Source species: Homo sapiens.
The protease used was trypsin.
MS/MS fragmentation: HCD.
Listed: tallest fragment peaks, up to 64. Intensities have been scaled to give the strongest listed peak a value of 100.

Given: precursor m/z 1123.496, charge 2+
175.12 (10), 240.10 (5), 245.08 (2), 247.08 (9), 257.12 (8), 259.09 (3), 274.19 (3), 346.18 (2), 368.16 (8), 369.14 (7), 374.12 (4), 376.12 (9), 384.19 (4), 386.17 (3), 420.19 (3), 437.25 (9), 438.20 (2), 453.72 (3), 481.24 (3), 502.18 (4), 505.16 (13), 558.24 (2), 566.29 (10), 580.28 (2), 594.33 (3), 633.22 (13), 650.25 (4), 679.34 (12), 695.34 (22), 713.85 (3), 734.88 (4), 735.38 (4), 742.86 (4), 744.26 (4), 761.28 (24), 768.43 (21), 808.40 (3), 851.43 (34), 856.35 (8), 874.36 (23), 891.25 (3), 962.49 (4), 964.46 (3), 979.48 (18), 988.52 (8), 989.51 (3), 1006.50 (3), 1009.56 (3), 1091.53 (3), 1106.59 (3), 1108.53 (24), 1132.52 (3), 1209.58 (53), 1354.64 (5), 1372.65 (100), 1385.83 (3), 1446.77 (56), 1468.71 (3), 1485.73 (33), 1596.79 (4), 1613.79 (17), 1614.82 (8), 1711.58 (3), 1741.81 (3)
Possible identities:
- MDEEQQIYTEQGVEEYVR, fairly high
Molecular formula: C95H144N24O37S; Matched intensity: 70%; Bond coverage: 15 of 17; Species: Homo sapiens; Observed mass: 2244.977 Da; Order taken from the database: M1-D2, G12-V13
Fragment ions: 175.12 y1, 274.19 y2, 437.25 y3, 566.29 y4, 695.34 y5, 851.43 y7, 979.48 y8, 1108.53 y9, 1209.58 y10, 1372.65 y11, 1485.73 y12, 1613.79 y13, 247.08 b2, 376.12 b3, 505.16 b4, 633.22 b5, 761.28 b6, 874.36 b7, 1354.64 y11-H2O, 1468.71 y12-NH3, 744.26 b6-NH3, 856.35 b7-H2O, 245.08 internal DE, 257.12 internal QQ, 259.09 internal EE, 368.16 internal EQQ-H2O, 374.12 internal DEE, 386.17 internal EQQ, 502.18 internal DEEQ